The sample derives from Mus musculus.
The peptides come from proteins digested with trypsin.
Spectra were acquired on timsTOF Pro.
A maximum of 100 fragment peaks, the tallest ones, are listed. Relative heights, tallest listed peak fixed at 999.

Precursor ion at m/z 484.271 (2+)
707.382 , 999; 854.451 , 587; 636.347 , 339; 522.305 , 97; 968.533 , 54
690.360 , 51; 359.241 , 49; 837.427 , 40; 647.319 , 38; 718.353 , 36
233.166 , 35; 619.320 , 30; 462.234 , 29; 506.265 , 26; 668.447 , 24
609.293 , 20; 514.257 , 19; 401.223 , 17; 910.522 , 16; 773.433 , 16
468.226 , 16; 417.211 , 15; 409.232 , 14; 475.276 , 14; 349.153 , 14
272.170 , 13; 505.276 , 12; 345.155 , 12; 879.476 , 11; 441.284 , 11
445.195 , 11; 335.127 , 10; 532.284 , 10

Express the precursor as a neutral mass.
966.527 Da, i.e. (m/z − 1.00728) × 2.

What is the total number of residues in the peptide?
Residue count: 8.

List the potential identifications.
IFANYIAR
Confidence: confident, 99%

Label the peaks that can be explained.
359.24 (y3), 522.31 (y4), 636.35 (y5), 707.38 (y6), 854.45 (y7), 505.28 (y4-NH3), 619.32 (y5-NH3), 690.36 (y6-NH3), 837.43 (y7-NH3), 233.17 (a2), 349.15 (internal ANY), 462.23 (internal ANYI)